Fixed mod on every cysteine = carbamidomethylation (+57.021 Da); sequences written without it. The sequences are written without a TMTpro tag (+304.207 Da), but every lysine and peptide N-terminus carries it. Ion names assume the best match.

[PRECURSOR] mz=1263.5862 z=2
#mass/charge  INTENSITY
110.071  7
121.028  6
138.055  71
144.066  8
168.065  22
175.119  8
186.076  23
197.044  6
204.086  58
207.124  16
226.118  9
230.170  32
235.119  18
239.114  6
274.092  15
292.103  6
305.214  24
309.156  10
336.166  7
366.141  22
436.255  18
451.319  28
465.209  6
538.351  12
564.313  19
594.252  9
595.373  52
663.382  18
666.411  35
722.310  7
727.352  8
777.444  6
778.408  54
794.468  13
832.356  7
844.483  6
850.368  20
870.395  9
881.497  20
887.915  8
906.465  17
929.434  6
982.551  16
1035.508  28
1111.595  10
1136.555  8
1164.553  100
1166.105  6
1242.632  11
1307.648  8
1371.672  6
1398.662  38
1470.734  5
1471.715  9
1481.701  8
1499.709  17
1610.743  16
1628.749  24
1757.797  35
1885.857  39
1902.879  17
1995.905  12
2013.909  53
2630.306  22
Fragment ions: b1 = 436.255; b2 = 564.313; b3 = 663.382; b4 = 778.408; b5 = 906.465; b6 = 1035.508; b7 = 1164.553; b9 = 1398.662; b10 = 1499.709; b11 = 1628.749; b12 = 1757.797; b13 = 1885.857; b14 = 2013.909; b10-H2O = 1481.701; b11-H2O = 1610.743; b12-H2O²⁺ = 870.395; b14-H2O = 1995.905; a7 = 1136.555; a10 = 1471.715; PH-CO internal = 207.124; QP internal = 226.118; PH internal = 235.119; HT internal = 239.114; PHT internal = 336.166; EPHT internal = 465.209; PHTEE internal = 594.252; PHTEEQ internal = 722.310; imm H = 110.071; cleaved tag = 305.214
Peptide: MQVDQEEPHTEEQQPQTPA
Certainty: 0.99
Mods: only the fixed ones | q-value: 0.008 | Protein match: Heat shock 70 kDa protein 4 (Hspa4, O88600) | Protein positions: 522-540 | Species: Rattus norvegicus | Precursor neutral mass: 2525.158 Da | Cleavage: one end was not made by the enzyme

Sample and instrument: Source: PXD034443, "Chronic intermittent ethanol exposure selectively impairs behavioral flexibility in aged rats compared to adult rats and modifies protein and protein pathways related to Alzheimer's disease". organism=Rattus norvegicus. Experimental condition: material: hippocampus; time: young adult (8 weeks old at start); extract: phosphopeptide enrichment; tmt mix: ethanol gavage and water gavage rats; fraction: 3. Digestion of the proteins employed trypsin. Source instrument: Q Exactive HF.